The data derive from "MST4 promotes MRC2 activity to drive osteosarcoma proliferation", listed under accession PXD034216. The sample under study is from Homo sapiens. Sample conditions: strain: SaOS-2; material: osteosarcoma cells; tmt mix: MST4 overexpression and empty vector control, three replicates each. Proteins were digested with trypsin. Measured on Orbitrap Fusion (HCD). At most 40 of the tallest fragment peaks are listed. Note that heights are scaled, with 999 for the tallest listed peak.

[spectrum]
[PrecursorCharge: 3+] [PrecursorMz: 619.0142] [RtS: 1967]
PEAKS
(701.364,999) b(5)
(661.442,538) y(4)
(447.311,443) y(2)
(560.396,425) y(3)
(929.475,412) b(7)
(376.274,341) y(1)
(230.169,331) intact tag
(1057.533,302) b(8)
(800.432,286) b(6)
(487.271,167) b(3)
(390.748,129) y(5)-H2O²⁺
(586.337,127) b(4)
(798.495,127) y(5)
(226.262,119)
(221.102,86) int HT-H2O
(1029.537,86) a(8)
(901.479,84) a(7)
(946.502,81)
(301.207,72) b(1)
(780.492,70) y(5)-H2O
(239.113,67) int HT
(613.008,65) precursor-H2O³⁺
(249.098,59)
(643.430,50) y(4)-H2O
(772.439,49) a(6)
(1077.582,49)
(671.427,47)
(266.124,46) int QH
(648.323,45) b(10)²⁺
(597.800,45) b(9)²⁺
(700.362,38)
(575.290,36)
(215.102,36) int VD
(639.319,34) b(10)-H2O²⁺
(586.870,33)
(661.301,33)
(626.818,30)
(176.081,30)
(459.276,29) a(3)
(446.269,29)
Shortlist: {"(tmt)-AGEVDVEQHTLAK(tmt)": "99%"}
PTMs: a TMT 6/10/11-plex tag on the N-terminus and a TMT 6/10/11-plex tag on K13
Elemental formula: C75[13C]8H137N19[15N]2O26
Calculated monoisotopic mass: 1854.0253 Da
Error: -2.4 ppm
Cleavages seen: 11 of 12
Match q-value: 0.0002
Precursor neutral mass: 1854.021 Da